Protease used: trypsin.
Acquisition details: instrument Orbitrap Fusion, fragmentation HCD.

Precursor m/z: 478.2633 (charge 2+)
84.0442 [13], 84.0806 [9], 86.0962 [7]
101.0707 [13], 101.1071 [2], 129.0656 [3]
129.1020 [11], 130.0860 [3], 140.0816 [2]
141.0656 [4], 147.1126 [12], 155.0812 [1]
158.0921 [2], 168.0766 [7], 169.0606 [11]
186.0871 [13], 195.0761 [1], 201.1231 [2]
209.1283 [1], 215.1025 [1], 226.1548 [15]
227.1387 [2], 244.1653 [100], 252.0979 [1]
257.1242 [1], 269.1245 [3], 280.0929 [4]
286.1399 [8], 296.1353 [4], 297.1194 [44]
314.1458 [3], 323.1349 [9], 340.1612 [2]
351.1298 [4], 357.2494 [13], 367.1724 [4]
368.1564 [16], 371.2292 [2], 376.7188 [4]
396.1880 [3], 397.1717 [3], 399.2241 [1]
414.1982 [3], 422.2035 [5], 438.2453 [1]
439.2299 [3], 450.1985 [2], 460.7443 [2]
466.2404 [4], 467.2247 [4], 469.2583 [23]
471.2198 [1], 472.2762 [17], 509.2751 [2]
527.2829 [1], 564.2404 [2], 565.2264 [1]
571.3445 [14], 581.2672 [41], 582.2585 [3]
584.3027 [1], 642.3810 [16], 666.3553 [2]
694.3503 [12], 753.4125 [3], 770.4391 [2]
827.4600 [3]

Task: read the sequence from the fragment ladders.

Precursor m/z 478.2633, charge 2+, neutral mass 954.512 Da.

From a start of water plus a proton (19.018), the y ions read from the C-terminal end:
y1 147.1126: +128.0948 = K
y2 244.1653: +97.0527 = P
y3 357.2494: +113.0841 = L/I
y4 472.2762: +115.0268 = D
y5 571.3445: +99.0683 = V
y6 642.3810: +71.0365 = A
y7 770.4391: +128.0581 = Q
y8 827.4600: +57.0209 = G
Last y -> MH+ (whole peptide): 128.06 = Q

Take a proton (1.007) as the start and read the b series from the N-terminus:
b2 186.0871: +185.0798 = a gap that fits A + N, or G + Q (order open)
b3 314.1458: +128.0587 = Q

We match the spectrum to QGQAVDIPK, calculated mass 954.513 Da. These steps cannot tell L from I.

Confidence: 99%
Annotation: 147.11 is y(1) +K | 244.17 is y(2) +P | 357.25 is y(3) +I | 472.28 is y(4) +D | 571.34 is y(5) +V | 642.38 is y(6) +A | 770.44 is y(7) +Q | 827.46 is y(8) +G | 186.09 is b(2) +QG | 314.15 is b(3) +Q | 129.10 is y(1)-H2O | 130.09 is y(1)-NH3 | 226.15 is y(2)-H2O | 227.14 is y(2)-NH3 | 753.41 is y(7)-NH3 | 376.72 is y(7)-H2O++ | 168.08 is b(2)-H2O | 169.06 is b(2)-NH3 | 296.14 is b(3)-H2O | 297.12 is b(3)-NH3 | 367.17 is b(4)-H2O | 368.16 is b(4)-NH3 | 466.24 is b(5)-H2O | 467.22 is b(5)-NH3 | 581.27 is b(6)-H2O | 694.35 is b(7)-H2O | 101.07 is a(1) | 158.09 is a(2) | 469.26 is precursor-H2O++ | 215.10 is int(VD) | 257.12 is int(GQA) | 286.14 is int(AVD) | 399.22 is int(AVDI) | 414.20 is int(QAVD) | 84.04 is Imm-Q-NH3 | 84.08 is Imm-K-NH3 | 86.10 is Imm-L/I | 101.11 is Imm-K